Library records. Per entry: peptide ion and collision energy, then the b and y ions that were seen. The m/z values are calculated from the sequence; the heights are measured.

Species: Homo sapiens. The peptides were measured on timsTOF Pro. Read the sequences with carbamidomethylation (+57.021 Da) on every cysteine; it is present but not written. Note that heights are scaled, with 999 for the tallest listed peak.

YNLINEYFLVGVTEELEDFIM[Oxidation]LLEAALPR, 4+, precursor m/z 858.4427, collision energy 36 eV
272.172 822 (y(2)+)
278.114 767 (b(2)+)
385.256 780 (y(3)+)
391.198 637 (b(3)+)
456.293 753 (y(4)+)
504.282 342 (b(4)+)
515.292 999 (y(9)++)
527.330 657 (y(5)+)
571.834 801 (y(10)++)
618.325 623 (b(5)+)
656.373 993 (y(6)+)
747.367 822 (b(6)+)
767.403 767 (y(13)++)
769.457 192 (y(7)+)
882.541 452 (y(8)+)
888.466 547 (y(15)++)
910.430 376 (b(7)+)
1003.511 575 (y(17)++)
1029.576 684 (y(9)+)
1057.499 465 (b(8)+)
1289.729 226 (y(11)+)
1526.789 62 (b(13)+)

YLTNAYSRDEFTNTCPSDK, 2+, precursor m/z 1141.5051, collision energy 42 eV
446.225 413 (y(4)+)
606.255 551 (y(5)+)
707.303 784 (y(6)+)
821.346 999 (y(7)+)
1069.462 456 (y(9)+)
1360.617 560 (b(11)+)

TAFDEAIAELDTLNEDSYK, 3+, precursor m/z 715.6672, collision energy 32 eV
310.176 275 (y(2)+)
320.160 316 (b(3)+)
397.208 580 (y(3)+)
434.706 253 (y(7)++)
435.187 411 (b(4)+)
485.230 515 (y(8)++)
512.235 594 (y(4)+)
542.743 582 (y(9)++)
564.230 259 (b(5)+)
599.285 289 (y(10)++)
635.267 906 (b(6)+)
641.278 817 (y(5)+)
663.807 321 (y(11)++)
699.325 286 (y(12)++)
748.351 490 (b(7)+)
755.321 417 (y(6)+)
755.867 406 (y(13)++)
791.386 425 (y(14)++)
819.388 300 (b(8)+)
868.405 738 (y(7)+)
913.421 340 (y(16)++)
948.431 999 (b(9)+)
969.452 534 (y(8)+)
986.955 207 (y(17)++)
1061.515 144 (b(10)+)
1084.479 827 (y(9)+)
1176.542 133 (b(11)+)
1197.563 338 (y(10)+)
1277.590 237 (b(12)+)
1326.606 101 (y(11)+)
1397.643 237 (y(12)+)
1510.727 120 (y(13)+)
1581.764 155 (y(14)+)

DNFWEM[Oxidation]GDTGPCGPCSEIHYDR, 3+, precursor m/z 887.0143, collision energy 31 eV
230.077 615 (b(2)+)
290.146 353 (y(2)+)
352.180 534 (y(5)++)
377.146 999 (b(3)+)
453.209 280 (y(3)+)
460.217 524 (y(7)++)
563.225 687 (b(4)+)
588.759 560 (y(9)++)
590.268 307 (y(4)+)
617.269 619 (y(10)++)
692.267 515 (b(5)+)
703.352 660 (y(5)+)
745.811 316 (y(12)++)
774.322 348 (y(13)++)
824.846 402 (y(14)++)
832.395 362 (y(6)+)
839.303 294 (b(6)+)
882.359 416 (y(15)++)
896.324 90 (b(7)+)
910.870 972 (y(16)++)
919.427 45 (y(7)+)
984.388 786 (y(17)++)
1011.351 199 (b(8)+)
1048.909 267 (y(18)++)
1112.399 212 (b(9)+)
1141.949 493 (y(19)++)
1176.510 461 (y(9)+)
1185.448 262 (b(20)++)

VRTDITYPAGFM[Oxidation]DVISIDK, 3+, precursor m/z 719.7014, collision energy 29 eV
262.140 370 (y(2)+)
375.224 265 (y(3)+)
425.227 302 (b(7)++)
462.256 421 (y(4)+)
468.739 442 (y(8)++)
472.251 239 (b(4)+)
473.753 333 (b(8)++)
509.272 317 (b(9)++)
537.783 468 (b(10)++)
542.273 237 (y(9)++)
570.784 333 (y(10)++)
575.340 336 (y(5)+)
585.336 338 (b(5)+)
611.317 260 (b(11)++)
654.829 999 (y(12)++)
674.408 166 (y(6)+)
684.834 193 (b(12)++)
686.383 281 (b(6)+)
736.361 276 (y(13)++)
742.348 247 (b(13)++)
786.884 364 (y(14)++)
789.435 409 (y(7)+)
791.882 356 (b(14)++)
848.424 242 (b(15)++)
849.446 765 (b(7)+)
936.471 216 (y(8)+)
948.482 88 (b(17)++)
1017.536 143 (b(9)+)
1074.558 226 (b(10)+)
1083.539 166 (y(9)+)
1140.561 34 (y(10)+)
1308.650 47 (y(12)+)

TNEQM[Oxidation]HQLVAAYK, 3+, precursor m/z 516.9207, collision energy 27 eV
216.098 254 (b(2)+)
310.176 643 (y(2)+)
345.140 145 (b(3)+)
381.213 468 (y(3)+)
452.250 214 (y(4)+)
465.264 211 (y(8)++)
538.781 185 (y(9)++)
551.319 999 (y(5)+)
602.811 320 (y(10)++)
664.403 247 (y(6)+)
667.332 359 (y(11)++)
724.354 386 (y(12)++)
757.293 122 (b(6)+)
792.461 514 (y(7)+)
885.352 155 (b(7)+)
929.520 145 (y(8)+)